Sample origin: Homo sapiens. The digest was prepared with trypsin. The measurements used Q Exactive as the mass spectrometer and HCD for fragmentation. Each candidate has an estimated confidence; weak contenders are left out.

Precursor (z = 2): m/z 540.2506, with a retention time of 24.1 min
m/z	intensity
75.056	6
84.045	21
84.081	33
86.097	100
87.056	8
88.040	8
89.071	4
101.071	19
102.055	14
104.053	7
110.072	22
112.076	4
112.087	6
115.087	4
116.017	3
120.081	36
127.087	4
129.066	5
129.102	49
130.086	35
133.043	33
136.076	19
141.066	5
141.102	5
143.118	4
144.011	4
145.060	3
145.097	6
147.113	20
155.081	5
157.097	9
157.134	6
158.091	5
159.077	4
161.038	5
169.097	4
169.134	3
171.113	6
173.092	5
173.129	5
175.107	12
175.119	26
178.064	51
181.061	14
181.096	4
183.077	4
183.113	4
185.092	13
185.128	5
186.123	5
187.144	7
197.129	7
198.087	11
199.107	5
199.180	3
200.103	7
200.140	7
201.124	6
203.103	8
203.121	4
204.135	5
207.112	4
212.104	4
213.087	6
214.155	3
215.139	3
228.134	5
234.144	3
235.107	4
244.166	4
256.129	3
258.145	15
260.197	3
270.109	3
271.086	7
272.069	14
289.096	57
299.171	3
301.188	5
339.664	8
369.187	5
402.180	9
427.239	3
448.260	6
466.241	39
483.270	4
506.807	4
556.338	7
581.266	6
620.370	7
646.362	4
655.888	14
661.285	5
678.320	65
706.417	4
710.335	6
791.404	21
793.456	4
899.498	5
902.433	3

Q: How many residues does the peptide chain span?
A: Number of residues: 9.

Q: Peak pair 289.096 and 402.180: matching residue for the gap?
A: With a residue mass of 113.084, leucine or isoleucine (L/I) matches the gap of 113.084.

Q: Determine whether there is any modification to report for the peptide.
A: Yes. Modification(s): carbamidomethylation on C1.

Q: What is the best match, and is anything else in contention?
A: C(+57.02)QLPDGSFR (confidence 0.99)

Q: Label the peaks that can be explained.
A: 175.119 = y1; 466.241 = y4; 581.266 = y5; 678.320 = y6; 339.664 = y6 2+; 791.404 = y7; 289.096 = b2; 402.180 = b3; 158.091 = y1-NH3; 902.433 = y8-NH3; 271.086 = b2-H2O; 272.069 = b2-NH3; 133.043 = a1; 270.109 = PDG internal; 84.045 = imm(Q-NH3); 86.097 = imm(L/I); 88.040 = imm(D); 101.071 = imm(Q); 112.087 = imm(R-NH3); 120.081 = imm(F)

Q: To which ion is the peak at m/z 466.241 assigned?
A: Peak m/z 466.241 -> y4: the last 4 residues (GSFR), charge 1+.

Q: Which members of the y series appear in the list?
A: y1, y4, y5, y6 and y7.